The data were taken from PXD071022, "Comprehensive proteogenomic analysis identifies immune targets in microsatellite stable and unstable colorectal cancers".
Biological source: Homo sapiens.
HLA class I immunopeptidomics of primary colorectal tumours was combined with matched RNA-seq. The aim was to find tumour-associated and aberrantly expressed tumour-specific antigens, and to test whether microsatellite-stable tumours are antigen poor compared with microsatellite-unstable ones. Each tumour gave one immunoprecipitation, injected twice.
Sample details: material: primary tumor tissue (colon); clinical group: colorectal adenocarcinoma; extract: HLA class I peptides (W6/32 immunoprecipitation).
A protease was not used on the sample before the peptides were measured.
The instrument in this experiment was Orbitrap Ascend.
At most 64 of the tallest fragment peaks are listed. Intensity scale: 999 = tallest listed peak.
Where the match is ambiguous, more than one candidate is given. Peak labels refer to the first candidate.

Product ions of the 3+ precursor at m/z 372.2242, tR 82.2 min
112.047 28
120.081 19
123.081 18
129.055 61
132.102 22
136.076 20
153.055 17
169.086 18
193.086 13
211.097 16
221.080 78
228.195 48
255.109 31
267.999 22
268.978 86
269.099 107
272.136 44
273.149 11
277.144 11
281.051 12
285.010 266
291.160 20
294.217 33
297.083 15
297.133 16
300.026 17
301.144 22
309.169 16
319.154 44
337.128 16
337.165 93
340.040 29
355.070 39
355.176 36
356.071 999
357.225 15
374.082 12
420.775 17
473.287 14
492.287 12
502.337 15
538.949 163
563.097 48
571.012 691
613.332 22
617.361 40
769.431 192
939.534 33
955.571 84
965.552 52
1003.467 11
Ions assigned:
132.102	y(1)
502.337	y(4)
617.361	y(5)
272.136	b(2)
613.332	b(5)
769.431	b(6)
492.287	b(8)^2
255.109	b(2)-NH3
965.552	b(8)-H2O
357.225	a(3)
Proposed peptide: DRLIDRITL - fairly confident
Mods: none; Molecular formula: C48H87N15O15; Matched intensity: 12%; Cleavages seen: 5 of 8; Protein: Nesprin-1 (SYNE1, Q8NF91); Protein's organism: Homo sapiens; Observed mass: 1113.651 Da; Order not fixed by the main ion series: D1-R2, I7-T8